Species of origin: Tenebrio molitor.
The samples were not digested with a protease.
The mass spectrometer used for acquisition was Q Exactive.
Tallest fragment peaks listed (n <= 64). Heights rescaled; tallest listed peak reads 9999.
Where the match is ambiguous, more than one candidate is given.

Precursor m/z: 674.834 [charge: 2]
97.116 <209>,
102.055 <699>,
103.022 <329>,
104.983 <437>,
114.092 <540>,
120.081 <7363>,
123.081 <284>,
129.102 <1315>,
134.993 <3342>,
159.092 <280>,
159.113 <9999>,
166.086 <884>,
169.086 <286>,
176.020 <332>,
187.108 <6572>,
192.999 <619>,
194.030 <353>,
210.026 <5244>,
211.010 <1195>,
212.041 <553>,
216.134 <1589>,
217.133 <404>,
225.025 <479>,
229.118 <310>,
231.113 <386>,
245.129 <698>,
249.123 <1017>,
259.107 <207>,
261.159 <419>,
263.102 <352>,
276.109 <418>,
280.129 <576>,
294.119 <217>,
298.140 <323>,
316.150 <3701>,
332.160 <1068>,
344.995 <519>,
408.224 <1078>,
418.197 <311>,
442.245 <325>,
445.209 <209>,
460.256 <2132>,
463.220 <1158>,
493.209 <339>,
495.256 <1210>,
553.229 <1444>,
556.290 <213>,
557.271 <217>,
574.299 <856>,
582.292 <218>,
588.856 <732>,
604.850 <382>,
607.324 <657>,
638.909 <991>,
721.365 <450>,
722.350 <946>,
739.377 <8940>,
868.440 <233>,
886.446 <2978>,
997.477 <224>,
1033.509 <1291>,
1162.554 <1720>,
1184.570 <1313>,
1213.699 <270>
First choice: SVEFFPFSKNF
How sure: very strong, 99%
Matched intensity: 68% | Bonds covered: 8 of 10 | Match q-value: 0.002 | Species: Tenebrio molitor | Precursor neutral mass: 1347.653 Da | Residues the ladder does not order: S1-V2, P6-F7
Fragment assignments: 102.06 (imm. E), 120.08 (imm. F), 159.11 (a2), 166.09 (y1), 187.11 (b2), 216.13 (internal SK), 217.13 (internal FP-CO), 229.12 (internal VE), 245.13 (internal FP), 263.10 (y2-NH3), 280.13 (y2), 298.14 (b3-H2O), 316.15 (b3), 332.16 (internal PFS), 408.22 (y3), 445.21 (b4-H2O), 460.26 (internal PFSK), 463.22 (b4), 495.26 (y4), 574.30 (internal PFSKN), 721.37 (y6-H2O), 722.35 (y6-NH3), 739.38 (y6), 868.44 (y7-H2O), 886.45 (y7), 1033.51 (y8), 1162.55 (y9)